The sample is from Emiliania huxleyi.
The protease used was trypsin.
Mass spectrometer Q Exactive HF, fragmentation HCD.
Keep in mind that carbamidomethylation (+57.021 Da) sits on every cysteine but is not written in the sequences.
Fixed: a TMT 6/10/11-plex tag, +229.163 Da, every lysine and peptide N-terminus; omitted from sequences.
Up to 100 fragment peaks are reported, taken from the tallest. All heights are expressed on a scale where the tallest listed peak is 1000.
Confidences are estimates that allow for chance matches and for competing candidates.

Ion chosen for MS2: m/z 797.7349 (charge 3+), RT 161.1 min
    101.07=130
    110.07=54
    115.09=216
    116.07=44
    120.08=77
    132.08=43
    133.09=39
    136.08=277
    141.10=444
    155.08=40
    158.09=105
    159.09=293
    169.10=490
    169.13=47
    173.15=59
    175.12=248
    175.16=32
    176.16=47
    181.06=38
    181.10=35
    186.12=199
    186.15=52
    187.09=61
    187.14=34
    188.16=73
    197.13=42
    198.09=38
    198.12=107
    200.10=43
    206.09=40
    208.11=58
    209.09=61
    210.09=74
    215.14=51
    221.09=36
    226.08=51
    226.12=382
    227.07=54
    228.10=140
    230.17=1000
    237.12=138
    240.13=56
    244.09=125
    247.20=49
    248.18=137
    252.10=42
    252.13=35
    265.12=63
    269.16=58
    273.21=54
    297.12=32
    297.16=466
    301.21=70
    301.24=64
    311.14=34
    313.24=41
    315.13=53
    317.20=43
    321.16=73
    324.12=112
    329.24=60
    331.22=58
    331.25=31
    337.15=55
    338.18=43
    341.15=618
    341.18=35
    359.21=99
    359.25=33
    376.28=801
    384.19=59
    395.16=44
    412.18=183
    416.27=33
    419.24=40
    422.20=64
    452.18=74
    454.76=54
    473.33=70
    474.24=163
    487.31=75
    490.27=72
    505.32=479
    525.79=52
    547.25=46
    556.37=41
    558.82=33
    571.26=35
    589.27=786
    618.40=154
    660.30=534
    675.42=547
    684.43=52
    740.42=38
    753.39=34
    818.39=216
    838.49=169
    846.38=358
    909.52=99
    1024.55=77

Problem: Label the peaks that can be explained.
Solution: 101.07 Q immonium; 136.08 Y immonium; 159.09 W immonium; 230.17 whole tag; 297.16 int PAQ; 315.13 int QDA; 331.22 a(1)+; 341.15 int PQD; 359.21 b(1)+; 359.25 y(1)-NH3+; 376.28 y(1)+; 412.18 int PQDA; 474.24 b(2)+; 487.31 y(2)-H2O+; 505.32 y(2)+; 571.26 b(3)-H2O+; 589.27 b(3)+; 618.40 y(3)+; 660.30 b(4)+; 675.42 y(4)+; 818.39 a(5)+; 838.49 y(5)+; 846.38 b(5)+; 909.52 y(6)+; 1024.55 y(7)+

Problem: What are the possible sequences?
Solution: EDDAWPAQPQDAYGLEK (prob. 99%)